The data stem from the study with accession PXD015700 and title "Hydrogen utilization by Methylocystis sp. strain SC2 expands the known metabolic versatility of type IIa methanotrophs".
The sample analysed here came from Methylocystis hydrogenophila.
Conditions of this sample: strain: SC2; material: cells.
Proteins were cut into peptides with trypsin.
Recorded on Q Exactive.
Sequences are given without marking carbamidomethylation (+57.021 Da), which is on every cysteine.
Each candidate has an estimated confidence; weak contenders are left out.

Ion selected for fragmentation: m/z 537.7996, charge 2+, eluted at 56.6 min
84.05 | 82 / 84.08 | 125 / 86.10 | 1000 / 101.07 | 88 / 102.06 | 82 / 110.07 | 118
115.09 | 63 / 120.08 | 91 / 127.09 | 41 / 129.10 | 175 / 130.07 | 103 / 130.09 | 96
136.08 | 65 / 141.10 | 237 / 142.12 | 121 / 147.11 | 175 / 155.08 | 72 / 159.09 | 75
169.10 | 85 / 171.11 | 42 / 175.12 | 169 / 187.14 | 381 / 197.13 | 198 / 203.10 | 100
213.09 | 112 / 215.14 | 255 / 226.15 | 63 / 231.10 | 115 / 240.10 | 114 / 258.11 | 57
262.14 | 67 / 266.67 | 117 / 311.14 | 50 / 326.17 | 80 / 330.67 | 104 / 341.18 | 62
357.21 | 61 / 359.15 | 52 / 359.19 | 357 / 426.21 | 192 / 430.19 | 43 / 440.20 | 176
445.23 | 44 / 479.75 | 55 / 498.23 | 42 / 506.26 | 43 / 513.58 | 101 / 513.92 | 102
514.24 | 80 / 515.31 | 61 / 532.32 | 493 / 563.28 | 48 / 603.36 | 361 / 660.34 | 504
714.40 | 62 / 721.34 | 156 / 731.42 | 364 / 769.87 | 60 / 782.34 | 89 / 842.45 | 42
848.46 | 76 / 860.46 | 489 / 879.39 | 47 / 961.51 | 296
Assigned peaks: 84.05: immonium E-H2O, 86.10: immonium L/I, 101.07: immonium Q, 102.06: immonium E, 120.08: immonium F, 141.10: internal AP-CO, 169.10: internal AP, 175.12: y1, 187.14: a2, 197.13: b2-H2O, 203.10: internal TE-CO, 213.09: internal TE-H2O, 215.14: b2, 231.10: internal TE, 240.10: internal EQ-H2O, 258.11: internal EQ, 266.67: y4²⁺, 326.17: b3-H2O, 359.15: internal TEQ, 430.19: internal TEQA, 532.32: y4, 603.36: y5, 714.40: y6-NH3, 731.42: y6, 842.45: y7-H2O, 860.46: y7, 961.51: y8
Shortlist:
#1 ITEQAPFLR (confidence 0.99)
PTMs: none; Formula: C49H79N13O14; Precursor error: -2.1 ppm; Cleavages seen: 6 of 8; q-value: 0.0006; Order taken from the database: P6-L8